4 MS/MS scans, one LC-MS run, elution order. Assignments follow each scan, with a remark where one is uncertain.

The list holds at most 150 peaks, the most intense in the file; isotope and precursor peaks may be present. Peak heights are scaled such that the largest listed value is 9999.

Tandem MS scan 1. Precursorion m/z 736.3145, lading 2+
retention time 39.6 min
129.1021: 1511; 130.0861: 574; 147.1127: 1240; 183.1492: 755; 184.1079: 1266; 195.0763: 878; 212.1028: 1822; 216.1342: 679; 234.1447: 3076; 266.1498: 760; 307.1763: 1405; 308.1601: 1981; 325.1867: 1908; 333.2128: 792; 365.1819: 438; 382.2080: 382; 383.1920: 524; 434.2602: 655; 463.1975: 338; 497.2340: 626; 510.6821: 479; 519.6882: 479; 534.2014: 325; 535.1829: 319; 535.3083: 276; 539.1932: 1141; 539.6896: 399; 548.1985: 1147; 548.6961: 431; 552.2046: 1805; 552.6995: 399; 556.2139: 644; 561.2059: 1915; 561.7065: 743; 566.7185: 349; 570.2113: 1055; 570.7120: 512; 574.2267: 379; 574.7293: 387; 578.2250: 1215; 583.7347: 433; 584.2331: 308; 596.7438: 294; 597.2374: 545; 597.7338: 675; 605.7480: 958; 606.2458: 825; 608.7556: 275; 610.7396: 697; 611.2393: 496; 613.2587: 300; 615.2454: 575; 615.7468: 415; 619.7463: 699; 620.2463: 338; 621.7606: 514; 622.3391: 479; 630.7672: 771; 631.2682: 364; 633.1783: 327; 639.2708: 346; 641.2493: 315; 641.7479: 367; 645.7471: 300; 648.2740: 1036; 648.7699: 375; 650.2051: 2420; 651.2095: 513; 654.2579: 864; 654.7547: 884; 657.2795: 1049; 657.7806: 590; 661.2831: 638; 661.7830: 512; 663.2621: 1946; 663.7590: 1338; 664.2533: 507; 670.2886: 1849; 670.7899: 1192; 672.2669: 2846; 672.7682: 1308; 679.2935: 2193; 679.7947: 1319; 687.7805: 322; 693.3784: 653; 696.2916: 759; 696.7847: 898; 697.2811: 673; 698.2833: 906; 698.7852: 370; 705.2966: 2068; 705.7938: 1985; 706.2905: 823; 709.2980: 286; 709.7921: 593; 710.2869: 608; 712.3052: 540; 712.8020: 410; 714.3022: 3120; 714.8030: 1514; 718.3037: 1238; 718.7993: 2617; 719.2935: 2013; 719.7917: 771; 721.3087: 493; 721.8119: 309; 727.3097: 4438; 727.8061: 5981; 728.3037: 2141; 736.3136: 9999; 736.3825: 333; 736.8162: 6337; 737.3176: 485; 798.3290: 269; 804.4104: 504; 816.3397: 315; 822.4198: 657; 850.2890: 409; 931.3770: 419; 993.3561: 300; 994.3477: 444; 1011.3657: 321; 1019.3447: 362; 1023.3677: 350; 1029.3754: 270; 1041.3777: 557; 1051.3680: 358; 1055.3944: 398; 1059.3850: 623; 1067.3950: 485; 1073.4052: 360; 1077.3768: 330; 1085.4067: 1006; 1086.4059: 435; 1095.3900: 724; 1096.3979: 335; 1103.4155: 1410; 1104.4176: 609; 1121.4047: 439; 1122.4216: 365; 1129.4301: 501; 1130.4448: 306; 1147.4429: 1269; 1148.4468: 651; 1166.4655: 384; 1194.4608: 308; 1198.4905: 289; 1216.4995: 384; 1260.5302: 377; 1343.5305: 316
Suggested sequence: NPLGDDEASTTVSK with a calcium ion in place of two protons (+37.947 Da) (unlocalised) (confidence 0.90)
Source protein: Rhodopsin (RHO, P02699)
Peak annotations:
ion	m/z
prec 2+	736.3136
prec 2+ 13C	736.8162
prec-NH3 2+	727.8061
prec-H2O 2+	727.3097
y2	234.1447
b6	650.2051
y13 2+	679.2935
prec-NH3 2+ 13C	728.3037
b3-NH3	308.1601
b3	325.1867
y13-H2O 2+	670.2886
b2	212.1028
y1-H2O	129.1021
b3-H2O	307.1763
y13 2+ 13C	679.7947
y11	1147.4429
a2	184.1079
y1	147.1127
y13-H2O 2+ 13C	670.7899
b2-NH3	195.0763
y3	333.2128
y12 2+	630.7672
y2-H2O	216.1342
y8	822.4198
y4	434.2602
y7	693.3784
y11 13C	1148.4468
b5	497.2340
y1-NH3	130.0861
int. PLGD	383.1920
y12-H2O 2+	621.7606
b6 13C	651.2095
y8-H2O	804.4104
y11-H2O	1129.4301
prec 2+ 13C2	737.3176
y6	622.3391
b11-H2O	1121.4047
b4-NH3	365.1819
b8	850.2890
y11 2+ 13C	574.7293
b4	382.2080
y11 2+	574.2267
y12	1260.5302
y12 2+ 13C	631.2682
b6-NH3	633.1783
y5	535.3083

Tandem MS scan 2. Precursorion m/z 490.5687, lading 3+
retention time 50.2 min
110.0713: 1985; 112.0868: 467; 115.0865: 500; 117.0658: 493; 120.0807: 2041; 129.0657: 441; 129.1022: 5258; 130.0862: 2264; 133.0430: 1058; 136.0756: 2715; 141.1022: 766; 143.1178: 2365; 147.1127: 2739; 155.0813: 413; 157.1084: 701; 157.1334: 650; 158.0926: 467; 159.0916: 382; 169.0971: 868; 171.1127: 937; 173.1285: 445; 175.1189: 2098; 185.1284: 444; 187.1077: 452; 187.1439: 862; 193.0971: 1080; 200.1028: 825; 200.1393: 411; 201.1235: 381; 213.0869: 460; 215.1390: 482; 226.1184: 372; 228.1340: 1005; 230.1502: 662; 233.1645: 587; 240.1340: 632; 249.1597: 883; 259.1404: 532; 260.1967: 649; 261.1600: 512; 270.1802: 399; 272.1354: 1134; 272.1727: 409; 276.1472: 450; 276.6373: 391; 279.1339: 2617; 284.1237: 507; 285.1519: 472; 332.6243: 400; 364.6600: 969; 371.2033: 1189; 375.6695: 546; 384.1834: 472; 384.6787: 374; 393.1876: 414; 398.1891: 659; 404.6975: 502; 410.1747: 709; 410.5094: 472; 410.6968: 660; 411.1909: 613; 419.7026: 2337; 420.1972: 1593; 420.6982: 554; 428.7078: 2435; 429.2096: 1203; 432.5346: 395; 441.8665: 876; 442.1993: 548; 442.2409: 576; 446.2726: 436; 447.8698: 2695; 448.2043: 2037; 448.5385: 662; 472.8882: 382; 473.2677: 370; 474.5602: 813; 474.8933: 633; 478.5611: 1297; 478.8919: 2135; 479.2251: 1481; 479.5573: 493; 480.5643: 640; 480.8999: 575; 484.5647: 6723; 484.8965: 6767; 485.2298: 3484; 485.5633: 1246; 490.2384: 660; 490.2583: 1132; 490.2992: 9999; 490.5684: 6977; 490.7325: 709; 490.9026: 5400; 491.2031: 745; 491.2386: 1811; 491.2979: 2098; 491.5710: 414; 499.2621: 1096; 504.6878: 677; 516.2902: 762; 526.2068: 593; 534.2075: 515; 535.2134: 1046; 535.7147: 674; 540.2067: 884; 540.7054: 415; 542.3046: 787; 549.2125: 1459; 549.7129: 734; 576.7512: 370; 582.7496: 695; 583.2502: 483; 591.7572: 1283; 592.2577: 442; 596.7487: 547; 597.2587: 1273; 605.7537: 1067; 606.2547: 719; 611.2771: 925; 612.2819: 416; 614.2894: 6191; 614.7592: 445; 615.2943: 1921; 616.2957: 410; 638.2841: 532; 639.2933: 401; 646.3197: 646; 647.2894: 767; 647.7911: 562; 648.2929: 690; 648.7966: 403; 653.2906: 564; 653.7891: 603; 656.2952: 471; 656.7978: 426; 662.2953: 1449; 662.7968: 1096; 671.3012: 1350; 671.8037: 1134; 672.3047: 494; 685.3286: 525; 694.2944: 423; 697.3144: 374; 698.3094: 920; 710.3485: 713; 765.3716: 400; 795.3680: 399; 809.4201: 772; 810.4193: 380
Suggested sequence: RDVAGDASESALLK and a calcium ion in place of two protons (+37.947 Da), position not fixed by the fragments (confidence 0.90)
Source protein: Sodium/potassium-transporting ATPase subunit alpha (ATP1A3, F1MR06)
Peak annotations:
ion	m/z
prec 3+	490.5684
prec-NH3 3+	484.8965
prec-H2O 3+	484.5647
b6	614.2894
prec 3+ 13C	490.9026
y1-H2O	129.1022
prec-NH3 3+ 13C	485.2298
y1	147.1127
y8 2+	428.7078
int. VA-CO	143.1178
y8-H2O 2+	419.7026
y1-NH3	130.0862
b6 13C	615.2943
prec 3+ 13C2	491.2386
y8-NH3 2+	420.1972
b11 2+	549.2125
b13 2+	662.2953
b6-NH3	597.2587
prec-NH3 3+ 13C2	485.5633
y8 2+ 13C	429.2096
b3	371.2033
b2	272.1354
b5	499.2621
b13 2+ 13C	662.7968
b12 2+	605.7537
int. VAG	228.1340
int. VA	171.1127
b11-H2O 2+	540.2067
y3 2+	187.1439
b11 2+ 13C	549.7129
b12 2+ 13C	606.2547
b10-H2O 2+	504.6878
int. AL-CO	157.1334
y2	260.1967
b13-NH3 2+	653.7891
b4	442.2409
b13-H2O 2+	653.2906
y8-NH3 2+ 13C	420.6982
b12-H2O 2+	596.7487
b7	685.3286
y7-H2O 2+	384.1834
imm(R-NH3)	112.0868
int. AL	185.1284
int. AG	129.0657
b11-H2O 2+ 13C	540.7054
y7 2+	393.1876
prec 3+ 13C3	491.5710
b6 13C2	616.2957
y7-NH3 2+	384.6787

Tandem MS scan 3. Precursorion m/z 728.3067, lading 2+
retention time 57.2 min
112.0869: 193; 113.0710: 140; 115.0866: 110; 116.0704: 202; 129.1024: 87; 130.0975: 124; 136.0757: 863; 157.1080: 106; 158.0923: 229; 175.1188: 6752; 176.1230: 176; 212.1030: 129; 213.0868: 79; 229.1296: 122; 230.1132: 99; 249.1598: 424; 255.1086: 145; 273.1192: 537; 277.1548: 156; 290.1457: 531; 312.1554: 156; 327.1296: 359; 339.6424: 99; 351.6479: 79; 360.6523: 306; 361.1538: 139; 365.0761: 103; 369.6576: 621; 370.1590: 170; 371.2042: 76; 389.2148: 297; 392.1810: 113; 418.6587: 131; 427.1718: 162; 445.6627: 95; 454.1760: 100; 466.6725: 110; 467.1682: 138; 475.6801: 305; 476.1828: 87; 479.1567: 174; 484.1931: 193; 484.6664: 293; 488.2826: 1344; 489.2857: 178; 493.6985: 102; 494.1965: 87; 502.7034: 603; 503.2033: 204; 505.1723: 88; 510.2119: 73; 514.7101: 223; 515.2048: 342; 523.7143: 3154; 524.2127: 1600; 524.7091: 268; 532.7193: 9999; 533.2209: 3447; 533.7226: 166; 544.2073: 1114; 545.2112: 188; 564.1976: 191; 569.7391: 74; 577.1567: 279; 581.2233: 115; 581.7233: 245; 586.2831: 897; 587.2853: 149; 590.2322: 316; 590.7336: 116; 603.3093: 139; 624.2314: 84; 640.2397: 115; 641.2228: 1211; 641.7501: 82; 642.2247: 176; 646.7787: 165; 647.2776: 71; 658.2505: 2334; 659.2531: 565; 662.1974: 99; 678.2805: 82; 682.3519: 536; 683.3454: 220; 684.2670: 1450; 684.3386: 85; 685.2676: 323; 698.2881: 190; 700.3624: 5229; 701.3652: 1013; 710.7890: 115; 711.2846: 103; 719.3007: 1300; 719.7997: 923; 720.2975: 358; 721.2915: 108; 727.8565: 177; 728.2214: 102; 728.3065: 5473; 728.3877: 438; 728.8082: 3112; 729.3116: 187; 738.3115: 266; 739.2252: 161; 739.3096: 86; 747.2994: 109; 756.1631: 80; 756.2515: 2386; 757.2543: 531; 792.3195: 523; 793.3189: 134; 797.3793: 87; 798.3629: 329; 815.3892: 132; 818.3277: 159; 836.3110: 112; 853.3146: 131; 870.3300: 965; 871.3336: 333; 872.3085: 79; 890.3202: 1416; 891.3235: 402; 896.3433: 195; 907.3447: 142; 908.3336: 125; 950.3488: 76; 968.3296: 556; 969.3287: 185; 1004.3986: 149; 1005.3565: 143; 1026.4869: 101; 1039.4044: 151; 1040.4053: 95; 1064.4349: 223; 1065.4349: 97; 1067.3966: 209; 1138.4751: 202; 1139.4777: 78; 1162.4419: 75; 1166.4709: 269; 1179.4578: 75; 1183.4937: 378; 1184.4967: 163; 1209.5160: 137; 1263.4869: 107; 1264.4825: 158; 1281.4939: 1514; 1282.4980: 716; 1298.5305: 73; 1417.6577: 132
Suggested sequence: no reliable match

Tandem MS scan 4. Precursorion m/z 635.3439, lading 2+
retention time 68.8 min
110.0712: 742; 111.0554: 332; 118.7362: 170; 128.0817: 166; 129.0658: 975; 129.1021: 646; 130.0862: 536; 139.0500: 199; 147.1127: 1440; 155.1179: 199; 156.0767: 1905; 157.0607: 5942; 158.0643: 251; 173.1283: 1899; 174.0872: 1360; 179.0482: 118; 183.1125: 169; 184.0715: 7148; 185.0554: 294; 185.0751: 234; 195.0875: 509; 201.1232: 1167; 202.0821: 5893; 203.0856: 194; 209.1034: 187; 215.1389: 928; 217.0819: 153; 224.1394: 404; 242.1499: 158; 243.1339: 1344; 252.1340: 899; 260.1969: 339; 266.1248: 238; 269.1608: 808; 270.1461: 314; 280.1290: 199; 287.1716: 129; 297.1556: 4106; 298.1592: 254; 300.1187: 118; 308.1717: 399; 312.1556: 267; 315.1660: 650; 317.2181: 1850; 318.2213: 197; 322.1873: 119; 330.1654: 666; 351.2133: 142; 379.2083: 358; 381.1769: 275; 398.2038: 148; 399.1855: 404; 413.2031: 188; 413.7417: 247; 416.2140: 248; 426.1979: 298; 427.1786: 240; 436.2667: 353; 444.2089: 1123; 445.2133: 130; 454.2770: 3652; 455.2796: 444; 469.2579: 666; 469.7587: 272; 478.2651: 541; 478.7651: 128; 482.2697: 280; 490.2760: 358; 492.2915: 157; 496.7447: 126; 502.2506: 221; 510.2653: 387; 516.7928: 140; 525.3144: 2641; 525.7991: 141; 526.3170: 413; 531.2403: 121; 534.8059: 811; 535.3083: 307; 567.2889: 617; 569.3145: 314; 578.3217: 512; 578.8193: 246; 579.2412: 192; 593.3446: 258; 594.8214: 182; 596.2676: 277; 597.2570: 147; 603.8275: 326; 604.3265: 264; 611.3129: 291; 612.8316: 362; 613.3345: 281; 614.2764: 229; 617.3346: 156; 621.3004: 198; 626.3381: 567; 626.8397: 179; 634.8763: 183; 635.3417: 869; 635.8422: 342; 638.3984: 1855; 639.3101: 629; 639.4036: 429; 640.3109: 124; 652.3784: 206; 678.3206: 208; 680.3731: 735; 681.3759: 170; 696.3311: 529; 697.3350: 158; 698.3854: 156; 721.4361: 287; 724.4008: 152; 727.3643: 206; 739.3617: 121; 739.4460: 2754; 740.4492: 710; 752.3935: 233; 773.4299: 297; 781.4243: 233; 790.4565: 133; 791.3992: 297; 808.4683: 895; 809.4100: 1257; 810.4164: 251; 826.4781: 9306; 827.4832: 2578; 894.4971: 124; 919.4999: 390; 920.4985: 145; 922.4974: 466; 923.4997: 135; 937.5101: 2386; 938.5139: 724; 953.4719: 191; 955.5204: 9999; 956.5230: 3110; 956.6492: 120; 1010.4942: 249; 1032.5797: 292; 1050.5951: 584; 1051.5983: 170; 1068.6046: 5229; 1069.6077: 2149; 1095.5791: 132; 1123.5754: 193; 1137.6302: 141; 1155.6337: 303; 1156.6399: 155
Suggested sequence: [+57.0215]-GSLESTLAHGLK (confidence 0.75); else none of these (confidence 0.25)
Peak annotations:
ion	m/z
y9	955.5204
y8	826.4781
b2-H2O	184.0715
b2	202.0821
y10	1068.6046
b3-H2O	297.1556
y4	454.2770
y9 13C	956.5230
y7	739.4460
y5	525.3144
y8 13C	827.4832
y9-H2O	937.5101
y10 13C	1069.6077
int. SL-CO	173.1283
y6	638.3984
y3	317.2181
y1	147.1127
a2	174.0872
int. LE	243.1339
int. SL	201.1232
b4	444.2089
int. TL	215.1389
y8-H2O	808.4683
prec 2+	635.3417
y10 2+	534.8059
imm(H)	110.0712
y9-H2O 13C	938.5139
y7 13C	740.4492
y9-H2O 2+	469.2579
int. SLE	330.1654
b3	315.1660
y1-H2O	129.1021
y10-H2O	1050.5951
prec-H2O 2+	626.3381
y9 2+	478.2651
y1-NH3	130.0862
y11 2+	578.3217
int. HG	195.0875
y4 13C	455.2796
y6 13C	639.4036
y5 13C	526.3170
int. HGL	308.1717
int. LAHG	379.2083
y4-H2O	436.2667
prec 2+ 13C	635.8422
y2	260.1969
y11-H2O 2+	569.3145
y10 2+ 13C	535.3083
y11	1155.6337
b4-H2O	426.1979
y7-H2O	721.4361
y9-H2O 2+ 13C	469.7587
int. SLE-H2O	312.1556
b3-H2O 13C	298.1592
b10	1010.4942
a4	416.2140
y8 2+	413.7417
y11 2+ 13C	578.8193
int. AHG	266.1248
b2-H2O 13C	185.0751
b6-H2O	614.2764
b7-H2O	727.3643
y3 13C	318.2213
b2 13C	203.0856
b11	1123.5754
b9	953.4719
int. AH	209.1034
prec-H2O 2+ 13C	626.8397
y10-H2O 13C	1051.5983
int. SL-H2O	183.1125
y11 13C	1156.6399
int. ES	217.0819
y11-H2O	1137.6302
y10-H2O 2+	525.7991
a11	1095.5791
b4 13C	445.2133
a3	287.1716
y9 2+ 13C	478.7651
b10-H2O 2+	496.7447
b5	531.2403
int. LAH	322.1873

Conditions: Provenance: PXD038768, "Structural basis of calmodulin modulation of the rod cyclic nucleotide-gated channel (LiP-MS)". Sampled organism(s): Bos taurus. Limited proteolysis coupled to mass spectrometry (LiP-MS) was used to map structural changes in the rod cyclic nucleotide-gated channel when it binds calmodulin, directly in native bovine rod outer segment membranes. Membrane suspensions were incubated with increasing amounts of calmodulin (0-3 ug) and briefly digested with proteinase K (LiP), or mock-treated with water as trypsin-only controls, in quadruplicates. The sample: material: rod outer segment membranes. Digestion: trypsin. Data were collected with HCD fragmentation on Orbitrap Exploris 480.